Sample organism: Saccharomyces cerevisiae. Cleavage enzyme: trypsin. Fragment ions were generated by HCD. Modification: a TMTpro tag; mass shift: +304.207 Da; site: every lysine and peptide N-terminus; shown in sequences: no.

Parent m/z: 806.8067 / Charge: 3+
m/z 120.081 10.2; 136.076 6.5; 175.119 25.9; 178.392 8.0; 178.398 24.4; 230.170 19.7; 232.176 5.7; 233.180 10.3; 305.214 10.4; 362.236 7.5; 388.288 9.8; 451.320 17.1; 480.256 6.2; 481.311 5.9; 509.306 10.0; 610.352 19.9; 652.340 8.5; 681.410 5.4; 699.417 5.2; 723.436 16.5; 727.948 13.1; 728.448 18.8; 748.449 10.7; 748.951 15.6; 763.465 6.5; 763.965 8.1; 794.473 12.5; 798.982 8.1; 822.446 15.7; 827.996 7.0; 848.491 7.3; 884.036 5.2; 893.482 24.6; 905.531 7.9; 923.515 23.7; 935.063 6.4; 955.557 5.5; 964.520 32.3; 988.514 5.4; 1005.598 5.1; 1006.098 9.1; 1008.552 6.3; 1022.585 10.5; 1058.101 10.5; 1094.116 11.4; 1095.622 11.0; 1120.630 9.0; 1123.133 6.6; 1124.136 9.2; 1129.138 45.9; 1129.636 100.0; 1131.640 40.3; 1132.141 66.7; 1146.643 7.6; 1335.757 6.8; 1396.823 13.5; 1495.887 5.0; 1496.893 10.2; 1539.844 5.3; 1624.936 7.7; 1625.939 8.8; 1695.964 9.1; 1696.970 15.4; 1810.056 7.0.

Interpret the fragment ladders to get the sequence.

Charge 3+ and m/z 806.8067 put the neutral mass of the precursor at 2417.398 Da.

y ions, from the C-terminus, starting at water plus a proton (19.018):
y1 175.119: +156.101 = R
y ion 480.256: +305.137 = a stretch of undetermined residues
y ion 652.340: +172.084 = a gap consistent with A + T
y ion 822.446: +170.106 = a gap consistent with A + V, or G + L/I
y ion 893.482: +71.036 = A
y ion 964.520: +71.038 = A
y ion 1396.823: +432.303 = K(+304.21)
y ion 1495.887: +99.064 = V
y ion 1624.936: +129.049 = E
y ion 1695.964: +71.028 = A
From the final y ion to the full peptide (MH+): 722.44 = a stretch of undetermined residues

b fragments, read from the N-terminus, starting with one proton (1.007):
b1 362.236: +361.229 = G with the terminal +304.21
b2 509.306: +147.070 = F
b3 610.352: +101.046 = T
b4 723.436: +113.084 = L/I
b5 794.473: +71.037 = A
b6 923.515: +129.042 = E
b7 1022.585: +99.070 = V

What the steps support is GFTLAEVKAA{170.106}{172.084}{305.137}R; they leave the rest open. Leu and Ile weigh the same, so both are written L.

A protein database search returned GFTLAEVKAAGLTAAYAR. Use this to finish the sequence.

- GL: calculated 170.106, observed 170.106
- TA: calculated 172.085, observed 172.084
- AYA: calculated 305.138, observed 305.137
Its calculated mass is 2417.393 Da, and the precursor gives 2417.398.

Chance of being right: 99%
Peaks accounted for: y1 175.119, y4 480.256, y6 652.340, y8 822.446, y9 893.482, y10 964.520, y11 1396.823, y12 1495.887, y12++ 748.449, y13 1624.936, y14 1695.964, y14++ 848.491, y16++ 955.557, b1 362.236, b2 509.306, b3 610.352, b4 723.436, b5 794.473, b6 923.515, b7 1022.585, b8++ 727.948, b9++ 763.465, b10++ 798.982, b12++ 884.036, b15++ 1005.598, a2 481.311, immonium F 120.081, immonium Y 136.076, tag ion 305.214, b8++ isotope 728.448, y12++ isotope 748.951, b9++ isotope 763.965, b15++ isotope 1006.098, y13 isotope 1625.939, y14 isotope 1696.970